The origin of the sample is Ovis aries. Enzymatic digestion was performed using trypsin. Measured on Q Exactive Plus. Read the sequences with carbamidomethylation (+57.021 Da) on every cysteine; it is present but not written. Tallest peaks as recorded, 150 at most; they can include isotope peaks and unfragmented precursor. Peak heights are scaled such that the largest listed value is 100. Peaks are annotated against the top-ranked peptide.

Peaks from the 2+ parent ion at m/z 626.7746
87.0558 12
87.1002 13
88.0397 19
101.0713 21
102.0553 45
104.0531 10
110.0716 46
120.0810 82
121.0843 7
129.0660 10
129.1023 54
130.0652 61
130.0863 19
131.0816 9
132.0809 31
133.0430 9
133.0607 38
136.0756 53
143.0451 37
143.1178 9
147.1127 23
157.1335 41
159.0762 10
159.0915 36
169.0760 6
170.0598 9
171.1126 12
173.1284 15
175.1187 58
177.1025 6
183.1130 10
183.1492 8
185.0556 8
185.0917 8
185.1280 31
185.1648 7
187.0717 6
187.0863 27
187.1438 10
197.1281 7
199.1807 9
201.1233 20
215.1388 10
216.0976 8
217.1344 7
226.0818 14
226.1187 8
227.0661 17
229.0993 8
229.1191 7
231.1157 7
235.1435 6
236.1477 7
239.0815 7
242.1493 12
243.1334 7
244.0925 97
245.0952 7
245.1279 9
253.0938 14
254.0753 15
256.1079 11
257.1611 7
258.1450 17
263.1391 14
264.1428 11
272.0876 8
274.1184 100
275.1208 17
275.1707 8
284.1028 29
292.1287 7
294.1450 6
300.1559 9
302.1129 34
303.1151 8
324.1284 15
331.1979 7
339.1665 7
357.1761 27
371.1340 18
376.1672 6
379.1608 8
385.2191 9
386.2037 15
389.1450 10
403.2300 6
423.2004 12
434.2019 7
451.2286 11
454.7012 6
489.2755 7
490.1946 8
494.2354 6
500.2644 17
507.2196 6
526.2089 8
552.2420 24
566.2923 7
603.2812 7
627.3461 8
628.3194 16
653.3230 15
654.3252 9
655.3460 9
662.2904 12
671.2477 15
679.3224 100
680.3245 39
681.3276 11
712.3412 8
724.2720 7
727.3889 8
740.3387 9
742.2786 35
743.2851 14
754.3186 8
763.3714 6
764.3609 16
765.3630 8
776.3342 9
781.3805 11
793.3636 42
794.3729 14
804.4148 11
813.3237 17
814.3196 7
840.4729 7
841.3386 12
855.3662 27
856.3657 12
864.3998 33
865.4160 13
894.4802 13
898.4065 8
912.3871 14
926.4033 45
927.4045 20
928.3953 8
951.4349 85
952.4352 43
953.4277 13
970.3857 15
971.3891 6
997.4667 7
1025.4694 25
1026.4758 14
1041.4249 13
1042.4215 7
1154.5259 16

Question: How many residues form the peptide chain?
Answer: A total of 10 residues.

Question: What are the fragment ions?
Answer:
175.1187 y1 +R
451.2286 y3 +FE
679.3224 y5 +PM
793.3636 y6 +N
864.3998 y7 +A
951.4349 y8 +S
302.1129 b2 +DW
389.1450 b3 +S
434.2019 y3-NH3
662.2904 y5-NH3
776.3342 y6-NH3
284.1028 b2-H2O
371.1340 b3-H2O
88.0397 a1
274.1184 a2
376.1672 int PMF
87.0558 imm(N)
102.0553 imm(E)
104.0531 imm(M)
120.0810 imm(F)
159.0915 imm(W)
121.0843 imm(F) isotope
275.1208 a2 isotope
303.1151 b2 isotope
680.3245 y5 isotope
681.3276 y5 2nd isotope
794.3729 y6 isotope
952.4352 y8 isotope

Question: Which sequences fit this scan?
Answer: DWSANPMFER [99%]

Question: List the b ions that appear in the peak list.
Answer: b2 and b3.

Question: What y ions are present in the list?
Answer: y1, y3, y5, y6, y7 and y8.

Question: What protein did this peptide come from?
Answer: Dynein axonemal heavy chain 17 (DNAH17, A0AC11BM36), residues 799 to 808 (not unique: other genes encoding it, 1).

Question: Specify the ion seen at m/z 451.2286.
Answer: The annotation at m/z 451.2286 is y3, which stands for the last 3 residues (FER), charge 1+.